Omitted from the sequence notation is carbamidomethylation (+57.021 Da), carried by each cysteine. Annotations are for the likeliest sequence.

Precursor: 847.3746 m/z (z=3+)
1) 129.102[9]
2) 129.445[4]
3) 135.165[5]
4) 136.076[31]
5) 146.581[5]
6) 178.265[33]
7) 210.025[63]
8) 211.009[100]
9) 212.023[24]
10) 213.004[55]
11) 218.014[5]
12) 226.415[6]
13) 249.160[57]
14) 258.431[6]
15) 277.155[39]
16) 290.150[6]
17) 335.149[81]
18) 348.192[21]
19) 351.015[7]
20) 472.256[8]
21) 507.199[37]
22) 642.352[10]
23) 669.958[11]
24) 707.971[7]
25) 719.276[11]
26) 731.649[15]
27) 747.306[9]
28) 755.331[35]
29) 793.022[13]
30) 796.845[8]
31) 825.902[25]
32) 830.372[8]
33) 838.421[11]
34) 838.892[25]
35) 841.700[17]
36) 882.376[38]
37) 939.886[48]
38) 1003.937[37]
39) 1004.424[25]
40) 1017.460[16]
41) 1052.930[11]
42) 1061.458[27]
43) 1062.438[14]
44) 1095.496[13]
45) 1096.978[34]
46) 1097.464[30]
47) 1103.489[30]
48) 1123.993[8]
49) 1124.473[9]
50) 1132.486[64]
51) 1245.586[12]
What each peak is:
335.15: y_2 +CR
507.20: y_4 +GD
719.28: y_6 +PD
1103.49: y_9 +REV
747.31: y_12²⁺ +TCE
796.85: y_13²⁺ +V
882.38: y_15²⁺ +GN
939.89: y_16²⁺ +D
1003.94: y_17²⁺ +K
1061.46: y_18²⁺ +D
1096.98: y_19²⁺ +A
731.65: y_19³⁺
1132.49: y_20²⁺ +A
755.33: y_20³⁺
793.02: y_21³⁺ +L
277.16: b_2 +YL
348.19: b_3 +A
1017.46: b_18²⁺
1052.93: y_18-NH3²⁺
249.16: a_2
841.70: precursor-NH3³⁺
136.08: immonium Y
Top candidate: YLAADKDGNVTCEREVPDGDCR (99%)
Elemental formula: C102H162N32O40S2 | Precursor mass error: -1.9 ppm | Matched intensity: 56% | Backbone bonds with an ion: 13 of 21 | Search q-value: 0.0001 | Protein: Fascin (Fscn1, Q61553) | Order not fixed by the main ion series: G8-N9, T11-E13, R14-V16, P17-D18, G19-D20, C21-R22

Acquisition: Derived from Mus musculus. Proteins were subjected to digestion with trypsin. Fragmentation by HCD; spectra measured on Orbitrap Fusion Lumos.